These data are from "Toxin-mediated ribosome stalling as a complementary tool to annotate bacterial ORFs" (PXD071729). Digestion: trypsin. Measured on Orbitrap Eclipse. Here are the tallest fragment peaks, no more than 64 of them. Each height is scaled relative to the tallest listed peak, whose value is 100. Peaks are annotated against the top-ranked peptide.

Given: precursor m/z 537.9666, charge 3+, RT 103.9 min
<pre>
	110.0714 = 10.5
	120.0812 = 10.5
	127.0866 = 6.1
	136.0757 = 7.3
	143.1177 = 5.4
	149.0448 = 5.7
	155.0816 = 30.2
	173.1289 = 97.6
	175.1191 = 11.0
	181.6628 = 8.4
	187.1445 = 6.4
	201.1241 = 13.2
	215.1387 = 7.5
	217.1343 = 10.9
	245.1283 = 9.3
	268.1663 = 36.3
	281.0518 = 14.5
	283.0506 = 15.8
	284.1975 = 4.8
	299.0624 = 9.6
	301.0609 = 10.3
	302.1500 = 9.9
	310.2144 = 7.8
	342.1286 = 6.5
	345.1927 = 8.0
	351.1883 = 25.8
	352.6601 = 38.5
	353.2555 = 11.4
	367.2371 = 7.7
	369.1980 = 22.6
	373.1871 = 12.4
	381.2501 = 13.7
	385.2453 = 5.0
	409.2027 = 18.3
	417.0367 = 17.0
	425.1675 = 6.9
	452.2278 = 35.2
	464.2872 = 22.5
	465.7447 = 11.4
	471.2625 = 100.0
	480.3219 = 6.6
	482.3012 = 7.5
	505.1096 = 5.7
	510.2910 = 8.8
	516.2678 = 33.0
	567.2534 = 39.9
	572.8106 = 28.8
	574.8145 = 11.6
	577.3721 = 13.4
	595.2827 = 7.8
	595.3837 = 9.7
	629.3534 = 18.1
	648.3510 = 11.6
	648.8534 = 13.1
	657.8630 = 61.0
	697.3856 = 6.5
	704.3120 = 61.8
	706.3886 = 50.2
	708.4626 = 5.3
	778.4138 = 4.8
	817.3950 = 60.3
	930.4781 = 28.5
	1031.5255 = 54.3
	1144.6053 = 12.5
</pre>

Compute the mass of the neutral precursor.
1610.878 Da. Working: subtract the proton mass 1.00728 from the m/z, then multiply by 3.

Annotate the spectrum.
175.1191: y1 +R | 452.2278: y4 +GGY | 567.2534: y5 +D | 704.3120: y6 +H | 352.6601: y6^2+ | 817.3950: y7 +L | 409.2027: y7^2+ | 930.4781: y8 +I | 465.7447: y8^2+ | 1031.5255: y9 +T | 516.2678: y9^2+ | 1144.6053: y10 +L | 572.8106: y10^2+ | 629.3534: y11^2+ +L | 657.8630: y12^2+ +G | 706.3886: y13^2+ +P | 471.2625: y13^3+ | 201.1241: b2 +SL | 648.8534: y12-18^2+ | 697.3856: y13-18^2+ | 173.1289: a2 | 127.0866: int. PG-28 | 155.0816: int. PG | 187.1445: int. LT-28 | 215.1387: int. LT | 268.1663: int. LPG | 284.1975: int. GLL | 381.2501: int. LPGL | 385.2453: int. GLLT | 482.3012: int. PGLLT | 595.3837: int. PGLLTI | 110.0714: H immonium | 136.0757: Y immonium

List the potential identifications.
SLPGLLTILHDGGYR, high, 99%